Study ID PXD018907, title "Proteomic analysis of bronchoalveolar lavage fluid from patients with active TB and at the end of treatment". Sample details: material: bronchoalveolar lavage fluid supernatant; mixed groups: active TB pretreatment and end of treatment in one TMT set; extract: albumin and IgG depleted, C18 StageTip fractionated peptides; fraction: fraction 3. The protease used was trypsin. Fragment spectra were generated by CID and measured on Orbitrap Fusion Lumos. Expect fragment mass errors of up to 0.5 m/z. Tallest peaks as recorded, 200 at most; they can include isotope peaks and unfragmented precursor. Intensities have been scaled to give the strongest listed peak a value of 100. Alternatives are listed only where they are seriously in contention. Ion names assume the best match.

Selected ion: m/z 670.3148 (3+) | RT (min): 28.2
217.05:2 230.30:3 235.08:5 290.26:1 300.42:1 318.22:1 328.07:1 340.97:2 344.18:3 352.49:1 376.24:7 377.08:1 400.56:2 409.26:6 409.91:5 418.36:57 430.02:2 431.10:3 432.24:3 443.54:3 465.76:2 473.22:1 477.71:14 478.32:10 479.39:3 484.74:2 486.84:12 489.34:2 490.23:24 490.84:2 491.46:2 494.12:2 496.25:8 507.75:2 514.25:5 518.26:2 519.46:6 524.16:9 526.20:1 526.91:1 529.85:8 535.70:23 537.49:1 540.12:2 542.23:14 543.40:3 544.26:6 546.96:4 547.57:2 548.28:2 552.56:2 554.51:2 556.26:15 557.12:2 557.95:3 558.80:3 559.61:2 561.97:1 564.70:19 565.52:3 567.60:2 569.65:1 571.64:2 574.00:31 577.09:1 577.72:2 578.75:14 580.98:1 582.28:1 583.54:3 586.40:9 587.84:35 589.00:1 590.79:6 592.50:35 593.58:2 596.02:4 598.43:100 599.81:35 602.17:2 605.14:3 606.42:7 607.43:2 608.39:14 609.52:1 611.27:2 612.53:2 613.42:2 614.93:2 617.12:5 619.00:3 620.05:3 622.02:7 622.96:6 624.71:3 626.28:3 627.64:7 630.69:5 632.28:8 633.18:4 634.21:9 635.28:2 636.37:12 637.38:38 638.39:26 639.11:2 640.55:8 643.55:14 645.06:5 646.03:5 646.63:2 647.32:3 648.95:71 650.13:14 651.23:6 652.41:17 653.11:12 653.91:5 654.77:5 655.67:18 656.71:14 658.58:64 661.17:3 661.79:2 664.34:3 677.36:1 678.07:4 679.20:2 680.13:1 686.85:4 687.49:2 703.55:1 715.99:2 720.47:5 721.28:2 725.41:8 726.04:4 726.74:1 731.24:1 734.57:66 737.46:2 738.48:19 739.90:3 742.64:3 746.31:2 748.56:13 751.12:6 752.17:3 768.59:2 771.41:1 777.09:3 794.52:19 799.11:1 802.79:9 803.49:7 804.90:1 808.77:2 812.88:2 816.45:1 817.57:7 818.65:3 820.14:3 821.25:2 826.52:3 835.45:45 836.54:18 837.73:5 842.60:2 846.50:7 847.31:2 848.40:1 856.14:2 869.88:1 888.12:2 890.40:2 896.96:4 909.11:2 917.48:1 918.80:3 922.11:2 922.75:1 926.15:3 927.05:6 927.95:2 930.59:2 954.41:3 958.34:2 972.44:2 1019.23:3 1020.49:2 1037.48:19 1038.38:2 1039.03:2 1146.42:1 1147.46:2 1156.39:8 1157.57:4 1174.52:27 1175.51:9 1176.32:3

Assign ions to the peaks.
217.05: b2; 376.24: y1; 377.08: y1 isotope; 418.36: y5 2+; 486.84: y6 2+; 490.23: y2 or y10 3+; 524.16: b5-H2O; 542.23: b5; 543.40: b5 isotope; 564.70: y12 3+; 578.75: b10-H2O 2+; 587.84: b10 2+; 598.43: y13 3+; 608.39: y8 2+; 636.37: b11 2+; 637.38: y3; 725.41: y10-H2O 2+; 734.57: y10 2+; 738.48: y4; 802.79: y11 2+; 835.45: y5; 836.54: y5 isotope; 1037.48: b9; 1038.38: b9 isotope; 1174.52: b10; 1175.51: b10 isotope

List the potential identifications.
* TDTSHHDQDHPTFNK[TMT6plex] [very strong, 99%]

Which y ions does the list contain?
y1, y3, y4, y5, y6, y8, y10, y11, y12 and y13.